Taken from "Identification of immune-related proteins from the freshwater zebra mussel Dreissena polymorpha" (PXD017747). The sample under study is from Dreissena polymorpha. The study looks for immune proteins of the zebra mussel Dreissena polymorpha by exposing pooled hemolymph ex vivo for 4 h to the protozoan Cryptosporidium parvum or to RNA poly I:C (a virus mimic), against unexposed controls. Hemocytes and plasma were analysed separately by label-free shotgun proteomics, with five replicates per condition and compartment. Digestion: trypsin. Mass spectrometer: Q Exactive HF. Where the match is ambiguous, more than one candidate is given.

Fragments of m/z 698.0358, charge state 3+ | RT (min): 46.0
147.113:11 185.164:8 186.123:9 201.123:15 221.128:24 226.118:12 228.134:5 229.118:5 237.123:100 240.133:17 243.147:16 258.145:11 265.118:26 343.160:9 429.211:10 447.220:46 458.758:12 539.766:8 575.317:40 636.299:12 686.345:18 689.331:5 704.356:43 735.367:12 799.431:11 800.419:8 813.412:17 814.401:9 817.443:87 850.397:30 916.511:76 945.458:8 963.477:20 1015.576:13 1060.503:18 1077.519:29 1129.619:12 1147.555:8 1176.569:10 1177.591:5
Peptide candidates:
#1 TYNKEVDLNVVIEKGNEK | near certain
PTMs: none
Elemental formula: C91H150N24O32
Calculated mass: 2091.0848 Da
Mass error: +0.4 ppm
Cleavages seen: 12 of 17
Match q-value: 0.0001
Stretches of unproven order: T1-Y2, N3-E5, G15-E17
Peak annotations:
y1	147.113
internal-KG	186.123
internal-EV-28	201.123
internal-LN	228.134
internal-EV	229.118
a2	237.123
internal-NK	243.147
y2-18	258.145
b2	265.118
internal-DLN	343.160
y4-18	429.211
y4	447.220
y8^2+	458.758
y5	575.317
b5	636.299
y6-18	686.345
y6	704.356
b6	735.367
y7-18	799.431
y7-17	800.419
y7	817.443
b7	850.397
y8	916.511
b8-18	945.458
b8	963.477
y9	1015.576
b9-17	1060.503
b9	1077.519
y10	1129.619